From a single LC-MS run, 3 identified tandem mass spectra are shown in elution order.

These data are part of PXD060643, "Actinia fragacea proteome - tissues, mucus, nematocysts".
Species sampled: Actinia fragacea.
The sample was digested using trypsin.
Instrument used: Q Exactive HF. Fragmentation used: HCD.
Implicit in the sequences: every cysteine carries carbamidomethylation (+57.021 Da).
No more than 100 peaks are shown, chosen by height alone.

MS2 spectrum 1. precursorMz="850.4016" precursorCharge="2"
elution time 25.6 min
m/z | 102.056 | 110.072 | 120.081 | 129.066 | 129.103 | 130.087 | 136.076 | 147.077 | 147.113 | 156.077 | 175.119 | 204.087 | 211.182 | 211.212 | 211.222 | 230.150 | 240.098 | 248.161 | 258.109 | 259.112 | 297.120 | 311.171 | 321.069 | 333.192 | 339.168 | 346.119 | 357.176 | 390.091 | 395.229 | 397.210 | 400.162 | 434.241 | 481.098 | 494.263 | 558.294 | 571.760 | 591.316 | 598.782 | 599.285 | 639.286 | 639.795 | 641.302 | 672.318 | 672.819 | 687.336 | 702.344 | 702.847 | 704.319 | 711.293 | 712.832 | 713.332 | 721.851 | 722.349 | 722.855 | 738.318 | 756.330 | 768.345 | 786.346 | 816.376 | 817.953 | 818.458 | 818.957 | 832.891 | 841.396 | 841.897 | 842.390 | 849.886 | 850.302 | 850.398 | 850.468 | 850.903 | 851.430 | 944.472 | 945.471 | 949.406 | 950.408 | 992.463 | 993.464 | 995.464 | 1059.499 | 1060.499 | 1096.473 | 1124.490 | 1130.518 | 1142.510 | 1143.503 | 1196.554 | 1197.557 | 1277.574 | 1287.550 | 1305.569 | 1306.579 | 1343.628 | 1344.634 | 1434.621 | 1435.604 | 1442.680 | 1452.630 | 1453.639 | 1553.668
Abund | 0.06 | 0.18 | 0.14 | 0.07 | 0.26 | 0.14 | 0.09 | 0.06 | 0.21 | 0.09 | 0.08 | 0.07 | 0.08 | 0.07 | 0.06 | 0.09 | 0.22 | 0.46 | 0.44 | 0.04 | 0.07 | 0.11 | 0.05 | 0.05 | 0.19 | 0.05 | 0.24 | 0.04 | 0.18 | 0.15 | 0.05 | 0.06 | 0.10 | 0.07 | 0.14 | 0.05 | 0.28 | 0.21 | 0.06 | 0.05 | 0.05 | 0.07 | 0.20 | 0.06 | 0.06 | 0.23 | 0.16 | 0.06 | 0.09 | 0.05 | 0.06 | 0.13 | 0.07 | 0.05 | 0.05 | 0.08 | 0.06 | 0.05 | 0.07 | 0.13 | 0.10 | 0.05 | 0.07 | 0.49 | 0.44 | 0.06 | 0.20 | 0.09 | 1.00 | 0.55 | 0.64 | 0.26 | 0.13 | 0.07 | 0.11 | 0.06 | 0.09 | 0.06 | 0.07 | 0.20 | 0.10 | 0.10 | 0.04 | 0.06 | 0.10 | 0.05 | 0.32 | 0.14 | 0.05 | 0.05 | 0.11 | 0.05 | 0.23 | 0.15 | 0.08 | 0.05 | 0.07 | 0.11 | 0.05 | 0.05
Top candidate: EQVFHDKEEYFTK
Assignment confidence: almost certain, 99%
Alternative assignments: nothing close
Precursor error: -0.2 ppm | Cleavages seen: 11 of 12 | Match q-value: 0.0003 | Neutral mass: 1698.789 Da | Cleavage: one end was not made by the enzyme
Fragment annotation:
  147.113 y1
  248.161 y2
  395.229 y3
  558.294 y4
  687.336 y5
  816.376 y6
  944.472 y7
  1059.499 y8
  1196.554 y9
  598.782 y9 2+
  1343.628 y10
  672.318 y10 2+
  1442.680 y11
  721.851 y11 2+
  258.109 b2
  357.176 b3
  641.302 b5
  756.330 b6
  1142.510 b9
  571.760 b9 2+
  1305.569 b10
  1452.630 b11
  129.103 y1-H2O
  130.087 y1-NH3
  230.150 y2-H2O
  713.332 y11-NH3 2+
  240.098 b2-H2O
  339.168 b3-H2O
  738.318 b6-H2O
  995.464 b8-H2O
  1124.490 b9-H2O
  1287.550 b10-H2O
  1434.621 b11-H2O
  1435.604 b11-NH3
  768.345 b12-H2O 2+
  102.056 a1
  1277.574 a10
  841.396 prec-H2O 2+
  850.398 prec 2+
  400.162 int FHD
  110.072 imm H
  120.081 imm F
  136.076 imm Y
  259.112 b2 M+1
  599.285 y9 2+ M+1
  672.819 y10 2+ M+1
  722.349 y11 2+ M+1
  722.855 y11 2+ M+2
  841.897 prec-H2O 2+ M+1
  850.903 prec 2+ M+1
  945.471 y7 M+1
  1060.499 y8 M+1
  1197.557 y9 M+1
  1306.579 b10 M+1
  1344.634 y10 M+1
  1453.639 b11 M+1

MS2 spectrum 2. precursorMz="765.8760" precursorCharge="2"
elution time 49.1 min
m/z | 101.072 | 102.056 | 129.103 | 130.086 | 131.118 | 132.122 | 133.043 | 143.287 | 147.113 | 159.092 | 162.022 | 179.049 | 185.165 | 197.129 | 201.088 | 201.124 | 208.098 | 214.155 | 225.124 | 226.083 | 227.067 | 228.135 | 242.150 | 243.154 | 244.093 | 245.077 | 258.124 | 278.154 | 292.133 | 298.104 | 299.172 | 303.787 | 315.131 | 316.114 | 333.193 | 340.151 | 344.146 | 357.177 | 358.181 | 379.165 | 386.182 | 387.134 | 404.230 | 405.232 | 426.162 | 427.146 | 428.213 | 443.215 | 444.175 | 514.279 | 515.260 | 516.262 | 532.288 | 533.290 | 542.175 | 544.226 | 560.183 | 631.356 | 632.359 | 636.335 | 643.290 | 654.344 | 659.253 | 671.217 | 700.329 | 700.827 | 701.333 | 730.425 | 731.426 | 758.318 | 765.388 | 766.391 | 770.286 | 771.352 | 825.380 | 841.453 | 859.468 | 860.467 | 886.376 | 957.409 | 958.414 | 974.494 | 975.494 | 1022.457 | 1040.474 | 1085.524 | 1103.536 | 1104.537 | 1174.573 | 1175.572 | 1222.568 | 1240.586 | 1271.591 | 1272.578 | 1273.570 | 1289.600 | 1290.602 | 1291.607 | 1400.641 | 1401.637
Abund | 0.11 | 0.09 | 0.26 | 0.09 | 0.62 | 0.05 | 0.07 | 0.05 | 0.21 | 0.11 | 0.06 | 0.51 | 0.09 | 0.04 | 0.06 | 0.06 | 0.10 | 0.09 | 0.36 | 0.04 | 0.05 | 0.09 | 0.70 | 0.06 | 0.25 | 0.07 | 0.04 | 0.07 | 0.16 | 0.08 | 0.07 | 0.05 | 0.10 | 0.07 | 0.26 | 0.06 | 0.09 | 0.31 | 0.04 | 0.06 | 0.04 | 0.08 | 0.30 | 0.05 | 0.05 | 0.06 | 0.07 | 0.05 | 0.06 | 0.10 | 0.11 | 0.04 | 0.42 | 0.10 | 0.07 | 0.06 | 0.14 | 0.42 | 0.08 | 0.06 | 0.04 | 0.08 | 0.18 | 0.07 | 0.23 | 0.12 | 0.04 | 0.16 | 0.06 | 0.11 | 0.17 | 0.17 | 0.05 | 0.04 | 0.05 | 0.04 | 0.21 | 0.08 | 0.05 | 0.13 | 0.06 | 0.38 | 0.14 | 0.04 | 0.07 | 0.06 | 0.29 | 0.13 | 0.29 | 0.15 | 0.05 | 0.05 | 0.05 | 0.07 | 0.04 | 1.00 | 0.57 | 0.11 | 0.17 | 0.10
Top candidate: IQDAEDEVVQAWK
Assignment confidence: almost certain, 99%
Alternative assignments: nothing close
Precursor error: +0.8 ppm | Cleavages seen: 11 of 12 | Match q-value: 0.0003 | Neutral mass: 1529.737 Da | Cleavage: one end was not made by the enzyme
Fragment annotation:
  147.113 y1
  333.193 y2
  404.230 y3
  532.288 y4
  631.356 y5
  730.425 y6
  859.468 y7
  974.494 y8
  1103.536 y9
  1174.573 y10
  1289.600 y11
  242.150 b2
  357.177 b3
  428.213 b4
  129.103 y1-H2O
  130.086 y1-NH3
  514.279 y4-H2O
  515.260 y4-NH3
  841.453 y7-H2O
  1085.524 y9-H2O
  1271.591 y11-H2O
  1272.578 y11-NH3
  1400.641 y12-NH3
  700.329 y12-H2O 2+
  225.124 b2-NH3
  340.151 b3-NH3
  214.155 a2
  201.088 int AE
  227.067 int ED-H2O
  228.135 int VQ
  244.093 int QD
  245.077 int ED
  258.124 int AW
  298.104 int DAE-H2O
  299.172 int VQA
  315.131 int QDA
  316.114 int DAE
  344.146 int DEV
  386.182 int QAW
  443.215 int DEVV
  444.175 int QDAE
  101.072 imm Q
  102.056 imm E
  159.092 imm W
  243.154 b2 M+1
  358.181 b3 M+1
  405.232 y3 M+1
  516.262 y4-NH3 M+1
  533.290 y4 M+1
  632.359 y5 M+1
  700.827 y12-H2O 2+ M+1
  701.333 y12-H2O 2+ M+2
  731.426 y6 M+1
  860.467 y7 M+1
  975.494 y8 M+1
  1104.537 y9 M+1
  1175.572 y10 M+1
  1290.602 y11 M+1
  1291.607 y11 M+2
  1401.637 y12-NH3 M+1

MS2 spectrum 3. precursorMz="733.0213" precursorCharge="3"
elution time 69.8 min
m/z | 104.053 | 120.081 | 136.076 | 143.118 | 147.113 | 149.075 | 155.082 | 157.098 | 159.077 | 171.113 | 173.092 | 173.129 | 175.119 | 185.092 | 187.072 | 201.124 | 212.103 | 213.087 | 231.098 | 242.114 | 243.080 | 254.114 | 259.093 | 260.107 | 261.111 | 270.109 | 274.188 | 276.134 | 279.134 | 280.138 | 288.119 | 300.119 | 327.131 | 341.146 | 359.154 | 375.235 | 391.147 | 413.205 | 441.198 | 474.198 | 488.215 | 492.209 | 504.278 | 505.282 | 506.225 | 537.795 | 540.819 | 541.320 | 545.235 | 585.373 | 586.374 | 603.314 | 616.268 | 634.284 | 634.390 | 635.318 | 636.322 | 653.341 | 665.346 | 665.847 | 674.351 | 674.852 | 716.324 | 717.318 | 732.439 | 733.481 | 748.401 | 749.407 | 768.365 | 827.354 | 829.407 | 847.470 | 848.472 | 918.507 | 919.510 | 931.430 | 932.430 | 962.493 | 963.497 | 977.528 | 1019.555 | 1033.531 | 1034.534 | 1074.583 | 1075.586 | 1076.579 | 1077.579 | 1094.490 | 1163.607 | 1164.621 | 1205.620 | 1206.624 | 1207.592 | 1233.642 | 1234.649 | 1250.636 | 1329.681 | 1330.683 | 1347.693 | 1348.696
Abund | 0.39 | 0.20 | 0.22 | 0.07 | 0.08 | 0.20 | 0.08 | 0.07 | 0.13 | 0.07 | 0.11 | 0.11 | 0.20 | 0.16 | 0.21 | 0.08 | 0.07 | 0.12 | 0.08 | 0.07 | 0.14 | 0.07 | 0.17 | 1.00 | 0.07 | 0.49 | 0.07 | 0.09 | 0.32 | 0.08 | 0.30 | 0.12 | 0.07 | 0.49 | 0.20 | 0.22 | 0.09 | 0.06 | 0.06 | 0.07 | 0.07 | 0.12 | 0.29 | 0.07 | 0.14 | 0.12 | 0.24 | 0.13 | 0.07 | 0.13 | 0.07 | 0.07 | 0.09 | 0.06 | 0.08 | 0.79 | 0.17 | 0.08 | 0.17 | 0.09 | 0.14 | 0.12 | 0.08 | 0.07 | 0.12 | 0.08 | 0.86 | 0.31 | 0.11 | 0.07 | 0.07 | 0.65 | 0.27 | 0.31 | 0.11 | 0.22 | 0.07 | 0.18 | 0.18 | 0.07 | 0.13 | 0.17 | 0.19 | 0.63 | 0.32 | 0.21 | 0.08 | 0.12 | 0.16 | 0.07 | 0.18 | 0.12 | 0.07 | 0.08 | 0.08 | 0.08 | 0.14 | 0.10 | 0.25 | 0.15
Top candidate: DATAFGATN[Deamidated]PSSGTAVLMETVR
Assignment confidence: highly likely, 90%
Alternative assignments: nothing close
Precursor error: +2.4 ppm | Cleavages seen: 17 of 21 | Neutral mass: 2196.042 Da
Fragment annotation:
  175.119 y1
  274.188 y2
  375.235 y3
  504.278 y4
  635.318 y5
  748.401 y6
  847.470 y7
  918.507 y8
  1019.555 y9
  1163.607 y11
  1250.636 y12
  1347.693 y13
  674.351 y13 2+
  187.072 b2
  288.119 b3
  359.154 b4
  506.225 b5
  634.284 b7
  1329.681 y13-H2O
  665.346 y13-H2O 2+
  270.109 b3-H2O
  341.146 b4-H2O
  488.215 b5-H2O
  545.235 b6-H2O
  616.268 b7-H2O
  717.318 b8-H2O
  159.077 a2
  143.118 int AV-CO
  155.082 int AT-H2O
  157.098 int PS-CO
  171.113 int AV
  173.092 int AT
  173.129 int TV-CO
  185.092 int PS
  201.124 int TV
  213.087 int N[Deamidated]P
  231.098 int ET
  276.134 int AFG
  300.119 int N[Deamidated]PS
  104.053 imm M
  120.081 imm F
  505.282 y4 M+1
  636.322 y5 M+1
  665.847 y13-H2O 2+ M+1
  674.852 y13 2+ M+1
  749.407 y6 M+1
  848.472 y7 M+1
  919.510 y8 M+1
  1330.683 y13-H2O M+1
  1348.696 y13 M+1